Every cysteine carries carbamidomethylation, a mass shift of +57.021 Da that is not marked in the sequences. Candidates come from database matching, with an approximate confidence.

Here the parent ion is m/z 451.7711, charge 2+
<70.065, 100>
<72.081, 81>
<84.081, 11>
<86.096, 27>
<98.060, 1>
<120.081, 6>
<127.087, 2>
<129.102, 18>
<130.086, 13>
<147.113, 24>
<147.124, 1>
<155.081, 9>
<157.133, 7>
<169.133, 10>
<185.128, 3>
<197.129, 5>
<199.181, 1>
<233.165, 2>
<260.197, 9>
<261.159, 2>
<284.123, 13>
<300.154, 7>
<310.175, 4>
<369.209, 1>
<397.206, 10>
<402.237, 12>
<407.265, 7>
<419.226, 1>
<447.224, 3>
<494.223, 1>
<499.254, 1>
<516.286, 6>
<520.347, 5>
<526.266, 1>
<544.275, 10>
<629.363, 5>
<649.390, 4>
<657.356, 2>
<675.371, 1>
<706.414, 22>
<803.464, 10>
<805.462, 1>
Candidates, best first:
1. VPGELFLK - almost certain, 99%
Monoisotopic mass: 901.5273 Da
Precursor mass error: +0.4 ppm
Explained intensity: 92%
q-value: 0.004
Neutral mass: 901.528 Da
Termini: one end was not made by the enzyme
Order not fixed by the main ion series: none
Fragment matches:
ion	m/z
imm. P	70.07
imm. V	72.08
imm. K-NH3	84.08
imm. L/I	86.10
imm. F	120.08
int(PG-CO)	127.09
y1-H2O	129.10
y1-NH3	130.09
y1	147.11
int(PG)	155.08
a2	169.13
b2	197.13
int(LF-CO)	233.17
y2	260.20
int(LF)	261.16
int(PGE)	284.12
int(GEL)	300.15
int(PGEL)	397.21
y7^2+	402.24
y3	407.27
int(GELF)	447.22
y4	520.35
int(PGELF)	544.28
y5	649.39
int(PGELFL)	657.36
y6	706.41
y7	803.46

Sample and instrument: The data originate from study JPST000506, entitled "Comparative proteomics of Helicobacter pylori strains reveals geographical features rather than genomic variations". Proteolytic enzyme: trypsin.